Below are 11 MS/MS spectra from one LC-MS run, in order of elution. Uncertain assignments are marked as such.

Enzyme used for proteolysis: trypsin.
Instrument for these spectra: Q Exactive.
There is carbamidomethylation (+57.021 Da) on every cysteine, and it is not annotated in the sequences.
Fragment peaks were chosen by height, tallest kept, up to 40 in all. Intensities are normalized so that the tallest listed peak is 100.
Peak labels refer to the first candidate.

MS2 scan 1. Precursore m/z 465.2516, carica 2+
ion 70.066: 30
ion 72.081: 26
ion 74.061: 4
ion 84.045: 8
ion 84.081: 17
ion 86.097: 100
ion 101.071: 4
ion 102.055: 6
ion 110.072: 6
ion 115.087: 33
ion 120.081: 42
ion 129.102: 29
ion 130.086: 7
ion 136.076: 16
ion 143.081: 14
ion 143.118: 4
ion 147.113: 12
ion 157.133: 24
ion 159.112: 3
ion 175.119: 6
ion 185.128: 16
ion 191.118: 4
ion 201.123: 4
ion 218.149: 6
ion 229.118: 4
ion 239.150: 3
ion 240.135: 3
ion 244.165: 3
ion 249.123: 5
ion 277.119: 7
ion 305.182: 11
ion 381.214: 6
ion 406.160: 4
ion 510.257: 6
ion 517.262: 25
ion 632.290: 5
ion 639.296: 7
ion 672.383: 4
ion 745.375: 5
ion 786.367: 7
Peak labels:
147.113 → y1
305.182 → y3
517.262 → y5
632.290 → y6
745.375 → y7
185.128 → b2
129.102 → y1-18
130.086 → y1-17
157.133 → a2
201.123 → ID-28 internal
229.118 → ID internal
70.066 → imm P
74.061 → imm T
84.081 → imm K-17
86.097 → imm L/I
What it could be:
#1 LAIDPDTGK | near certain
Precursor error: +2.2 ppm; Backbone bonds with an ion: 5 of 8; Stretches of unproven order: L1-A2, P5-D6, T7-G8

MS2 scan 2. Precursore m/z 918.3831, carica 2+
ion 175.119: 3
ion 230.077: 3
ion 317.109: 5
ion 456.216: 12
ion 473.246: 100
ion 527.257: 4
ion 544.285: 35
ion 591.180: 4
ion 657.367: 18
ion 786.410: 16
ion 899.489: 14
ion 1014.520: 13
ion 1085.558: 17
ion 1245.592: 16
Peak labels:
175.119 → y1
473.246 → y4
544.285 → y5
657.367 → y6
786.410 → y7
899.489 → y8
1014.520 → y9
1085.558 → y10
1245.592 → y11
317.109 → b3
591.180 → b5
456.216 → y4-17
527.257 → y5-17
230.077 → ND internal
What it could be:
#1 SNDNCCADLELAPSNR | near certain
Precursor error: -3.1 ppm; Backbone bonds with an ion: 10 of 15; Stretches of unproven order: S1-D3, N4-C5, P13-N15

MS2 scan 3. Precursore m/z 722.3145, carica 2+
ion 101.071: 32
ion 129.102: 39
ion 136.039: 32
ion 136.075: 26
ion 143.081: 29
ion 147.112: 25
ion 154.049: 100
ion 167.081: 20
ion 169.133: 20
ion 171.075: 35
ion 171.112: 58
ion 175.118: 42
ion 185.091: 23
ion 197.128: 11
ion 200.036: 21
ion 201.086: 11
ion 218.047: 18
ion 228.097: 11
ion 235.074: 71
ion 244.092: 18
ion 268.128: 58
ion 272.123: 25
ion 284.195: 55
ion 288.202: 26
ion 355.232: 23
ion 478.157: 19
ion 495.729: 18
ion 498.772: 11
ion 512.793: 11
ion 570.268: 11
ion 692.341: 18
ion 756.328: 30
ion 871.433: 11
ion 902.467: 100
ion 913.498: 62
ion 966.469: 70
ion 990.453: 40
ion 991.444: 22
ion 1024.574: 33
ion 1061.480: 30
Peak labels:
175.118 → y1
570.268 → y4
756.328 → y6
966.469 → y8
235.074 → b2
478.157 → b4
902.467 → y8-64
171.075 → b2-64
101.071 → imm Q
What it could be:
#1 SM[Oxidation]QDPIADM[Oxidation]FTR | very likely
Precursor error: -1.8 ppm; Backbone bonds with an ion: 5 of 11; Stretches of unproven order: S1-M2, Q3-D4, P5-I6, A7-D8, M9-T11

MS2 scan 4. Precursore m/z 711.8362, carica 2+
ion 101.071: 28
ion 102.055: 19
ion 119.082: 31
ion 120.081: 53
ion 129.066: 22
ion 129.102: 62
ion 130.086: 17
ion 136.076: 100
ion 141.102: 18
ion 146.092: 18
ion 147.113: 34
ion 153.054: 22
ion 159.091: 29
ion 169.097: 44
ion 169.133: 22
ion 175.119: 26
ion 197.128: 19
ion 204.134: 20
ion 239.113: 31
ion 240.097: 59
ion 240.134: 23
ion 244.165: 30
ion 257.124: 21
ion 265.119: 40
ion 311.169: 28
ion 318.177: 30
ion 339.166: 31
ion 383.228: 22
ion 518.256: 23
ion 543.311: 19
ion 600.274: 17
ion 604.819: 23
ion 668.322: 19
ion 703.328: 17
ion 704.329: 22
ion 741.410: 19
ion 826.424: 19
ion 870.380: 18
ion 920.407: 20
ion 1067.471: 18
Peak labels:
147.113 → y1
204.134 → y2
920.407 → y8
1067.471 → y9
257.124 → b2
129.102 → y1-18
130.086 → y1-17
239.113 → b2-18
240.097 → b2-17
339.166 → b3-17
600.274 → b5-18
101.071 → a1
703.328 → parent-17^2
102.055 → imm E
120.081 → imm F
159.091 → imm W
What it could be:
#1 QQVFDAWSEQGK | very likely
Precursor error: +0.2 ppm; Backbone bonds with an ion: 5 of 11; Stretches of unproven order: D5-Q10

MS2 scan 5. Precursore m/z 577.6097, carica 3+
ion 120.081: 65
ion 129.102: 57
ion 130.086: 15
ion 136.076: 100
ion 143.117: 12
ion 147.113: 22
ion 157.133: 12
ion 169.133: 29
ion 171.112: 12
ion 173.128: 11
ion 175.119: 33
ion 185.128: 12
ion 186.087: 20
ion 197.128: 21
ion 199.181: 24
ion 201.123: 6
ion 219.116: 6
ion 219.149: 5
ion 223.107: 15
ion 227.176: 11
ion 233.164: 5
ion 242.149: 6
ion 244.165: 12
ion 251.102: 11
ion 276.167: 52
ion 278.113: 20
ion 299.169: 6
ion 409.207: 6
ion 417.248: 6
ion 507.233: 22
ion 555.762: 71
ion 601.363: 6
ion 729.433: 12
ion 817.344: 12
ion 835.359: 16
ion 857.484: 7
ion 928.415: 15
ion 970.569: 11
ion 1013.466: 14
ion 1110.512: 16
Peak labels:
175.119 → y1
276.167 → y2
817.344 → y7
1013.466 → y9
507.233 → y9^2
1110.512 → y10
555.762 → y10^2
278.113 → b3
169.133 → PV-28 internal
197.128 → PV internal
409.207 → PPVD internal
120.081 → imm F
136.076 → imm Y
What it could be:
#1 GGYFPVPPVDSSHDTR | very likely
Precursor error: +0.7 ppm; Backbone bonds with an ion: 6 of 15; Stretches of unproven order: G1-Y3, F4-V6, P8-V9, D10-D14

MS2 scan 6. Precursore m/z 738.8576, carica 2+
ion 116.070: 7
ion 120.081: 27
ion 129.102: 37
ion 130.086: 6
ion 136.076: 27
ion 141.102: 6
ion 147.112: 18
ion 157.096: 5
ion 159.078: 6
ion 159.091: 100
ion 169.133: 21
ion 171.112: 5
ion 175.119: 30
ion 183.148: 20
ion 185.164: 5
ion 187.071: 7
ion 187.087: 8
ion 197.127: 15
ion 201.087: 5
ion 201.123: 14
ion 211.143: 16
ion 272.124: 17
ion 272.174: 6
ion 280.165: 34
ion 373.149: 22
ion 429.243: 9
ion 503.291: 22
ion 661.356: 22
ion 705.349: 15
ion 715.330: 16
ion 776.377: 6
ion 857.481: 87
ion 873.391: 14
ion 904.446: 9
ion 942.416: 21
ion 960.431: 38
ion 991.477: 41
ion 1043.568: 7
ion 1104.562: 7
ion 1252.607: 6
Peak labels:
175.119 → y1
503.291 → y5
705.349 → y7
904.446 → y9
991.477 → y10
1104.562 → y11
187.071 → b2
373.149 → b3
429.243 → y4-17
159.078 → a2
159.091 → imm W
What it could be:
#1 DAWISQASDGLSAR | near certain
Precursor error: +0.1 ppm; Backbone bonds with an ion: 7 of 13; Stretches of unproven order: D1-A2, Q6-A7, S8-D9, G10-A13

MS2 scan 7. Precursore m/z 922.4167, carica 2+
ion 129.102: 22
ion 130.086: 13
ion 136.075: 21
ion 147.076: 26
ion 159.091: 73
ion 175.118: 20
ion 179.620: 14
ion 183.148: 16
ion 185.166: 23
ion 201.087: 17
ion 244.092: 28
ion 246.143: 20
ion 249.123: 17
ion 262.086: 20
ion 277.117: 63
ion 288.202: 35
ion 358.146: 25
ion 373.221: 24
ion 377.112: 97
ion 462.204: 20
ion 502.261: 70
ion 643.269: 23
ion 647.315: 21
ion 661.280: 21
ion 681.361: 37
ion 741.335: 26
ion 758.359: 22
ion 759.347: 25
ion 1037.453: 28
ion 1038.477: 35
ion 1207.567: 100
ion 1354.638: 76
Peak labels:
175.118 → y1
502.261 → y4
1037.453 → y9
1207.567 → y11
1354.638 → y12
262.086 → b2
377.112 → b3
647.315 → y5-18
136.075 → imm Y
What it could be:
#1 M[Oxidation]NDLFGLNSNGYPTER | very likely
Precursor error: -1.0 ppm; Backbone bonds with an ion: 7 of 15; Stretches of unproven order: M1-N2, G6-L7, N8-Y12, P13-E15

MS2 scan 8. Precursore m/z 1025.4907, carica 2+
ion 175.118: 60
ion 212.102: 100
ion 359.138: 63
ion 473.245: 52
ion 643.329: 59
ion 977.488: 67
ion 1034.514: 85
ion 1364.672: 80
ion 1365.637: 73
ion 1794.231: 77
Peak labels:
175.118 → y1
977.488 → y8
1034.514 → y9
1364.672 → y12
212.102 → PN internal
359.138 → PNM[Oxidation] internal
What it could be:
#1 IDPNM[Oxidation]VTQTGPGDLFICR | toss-up

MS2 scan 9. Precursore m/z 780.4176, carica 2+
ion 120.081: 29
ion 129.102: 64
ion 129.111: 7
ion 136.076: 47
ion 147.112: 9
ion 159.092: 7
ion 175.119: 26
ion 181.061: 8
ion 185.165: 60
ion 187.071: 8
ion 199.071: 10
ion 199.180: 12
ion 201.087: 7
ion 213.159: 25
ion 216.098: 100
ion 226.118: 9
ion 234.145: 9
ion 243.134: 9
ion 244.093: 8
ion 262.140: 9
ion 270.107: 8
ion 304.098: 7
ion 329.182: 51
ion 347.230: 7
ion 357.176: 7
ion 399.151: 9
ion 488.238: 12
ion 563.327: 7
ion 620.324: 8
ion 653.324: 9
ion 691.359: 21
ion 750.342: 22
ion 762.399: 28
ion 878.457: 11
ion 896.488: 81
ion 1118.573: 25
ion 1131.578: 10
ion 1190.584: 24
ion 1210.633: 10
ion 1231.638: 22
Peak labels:
147.112 → y1
234.145 → y2
347.230 → y3
620.324 → y6
691.359 → y7
762.399 → y8
1118.573 → y11
216.098 → b2
329.182 → b3
129.102 → y1-18
199.071 → b2-17
357.176 → IDQ internal
What it could be:
#1 SQLIDQIAASADISK | near certain
Precursor error: +0.3 ppm; Backbone bonds with an ion: 9 of 14; Stretches of unproven order: S1-Q2, D5-I7, S10-D12

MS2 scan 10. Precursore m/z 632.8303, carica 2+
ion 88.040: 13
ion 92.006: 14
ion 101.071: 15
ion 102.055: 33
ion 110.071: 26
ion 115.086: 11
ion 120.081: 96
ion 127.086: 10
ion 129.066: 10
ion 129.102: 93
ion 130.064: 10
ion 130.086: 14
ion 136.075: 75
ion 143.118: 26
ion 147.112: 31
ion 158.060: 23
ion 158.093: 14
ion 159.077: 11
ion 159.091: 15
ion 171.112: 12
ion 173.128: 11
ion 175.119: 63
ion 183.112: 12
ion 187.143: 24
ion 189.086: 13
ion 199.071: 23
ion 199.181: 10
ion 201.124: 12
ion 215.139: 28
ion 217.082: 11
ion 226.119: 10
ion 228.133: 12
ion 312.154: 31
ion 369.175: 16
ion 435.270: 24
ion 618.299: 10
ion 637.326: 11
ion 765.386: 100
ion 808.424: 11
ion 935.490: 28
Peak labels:
175.119 → y1
435.270 → y3
637.326 → y5
765.386 → y7
935.490 → y9
217.082 → b2
158.093 → y1-17
199.071 → b2-18
312.154 → b3-18
369.175 → b4-18
102.055 → a1
189.086 → a2
101.071 → GA-28 internal
129.066 → GA internal
143.118 → LG-28 internal
159.077 → AS internal
171.112 → LG internal
173.128 → SL-28 internal
183.112 → SL-18 internal
201.124 → SL internal
228.133 → GLG internal
88.040 → imm D
120.081 → imm F
What it could be:
#1 ESLGLGASDLFR | near certain
Precursor error: +0.1 ppm; Backbone bonds with an ion: 6 of 11; Stretches of unproven order: E1-S2, G4-L5, G6-A7, S8-D9, L10-F11

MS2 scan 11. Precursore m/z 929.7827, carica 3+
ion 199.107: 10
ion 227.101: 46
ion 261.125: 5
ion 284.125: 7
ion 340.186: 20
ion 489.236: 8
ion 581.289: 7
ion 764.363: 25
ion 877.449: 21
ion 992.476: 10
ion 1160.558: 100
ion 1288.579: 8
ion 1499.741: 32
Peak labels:
489.236 → y4
764.363 → y6
877.449 → y7
992.476 → y8
1160.558 → y10
1499.741 → y13
1288.579 → b12
199.107 → PE-28 internal
227.101 → PE internal
340.186 → LPE internal
What it could be:
#1 FSQQQGGNVDNLPELPADLFQENAR | very likely
Precursor error: +0.1 ppm; Backbone bonds with an ion: 6 of 24; Stretches of unproven order: F1-L12, P13-L15, P16-A17, F20-Q21, E22-R25